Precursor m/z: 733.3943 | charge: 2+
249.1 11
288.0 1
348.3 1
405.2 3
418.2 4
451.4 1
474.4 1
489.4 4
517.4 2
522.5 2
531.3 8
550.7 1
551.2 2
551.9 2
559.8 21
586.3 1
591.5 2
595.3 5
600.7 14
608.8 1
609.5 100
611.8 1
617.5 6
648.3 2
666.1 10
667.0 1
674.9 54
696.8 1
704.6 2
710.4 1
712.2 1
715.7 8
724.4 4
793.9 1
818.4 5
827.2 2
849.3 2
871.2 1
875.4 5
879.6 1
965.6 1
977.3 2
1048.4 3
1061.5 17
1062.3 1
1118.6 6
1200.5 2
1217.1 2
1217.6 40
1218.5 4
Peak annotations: 1217.6 b9, 1061.5 b7, 249.1 y2, 1118.6 b8, 617.5 b3, 818.4 b5, 875.4 b6, 724.4 precursor-H2O++, 1218.5 b9 isotope, 418.2 b1, 489.4 b2, 405.2 y4, 1048.4 y10, 849.3 y8, 704.6 b4, 1062.3 b7 isotope
Call: [TMTpro]-LAQSNGWGVMV (confident)
Monoisotopic mass: 1464.7720 Da
Error: +1.4 ppm
Matched intensity: 31%
Precursor neutral mass: 1464.774 Da
Termini: one end was not made by the enzyme

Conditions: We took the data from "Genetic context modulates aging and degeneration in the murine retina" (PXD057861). Source species: Mus musculus. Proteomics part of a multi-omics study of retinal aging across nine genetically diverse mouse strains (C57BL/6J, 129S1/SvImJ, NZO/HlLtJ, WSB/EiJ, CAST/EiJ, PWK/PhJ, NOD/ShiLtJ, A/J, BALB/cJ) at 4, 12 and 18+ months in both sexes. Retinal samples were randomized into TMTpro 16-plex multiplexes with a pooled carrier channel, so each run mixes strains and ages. Sample details: material: retina; mixed conditions: nine mouse strains at 4, 12 and 18 months, both sexes, plus pooled carrier channel. enzyme=trypsin. The mass spectrometer used was Orbitrap Eclipse, with CID as the fragmentation method. Expect fragment mass errors of up to 0.5 m/z.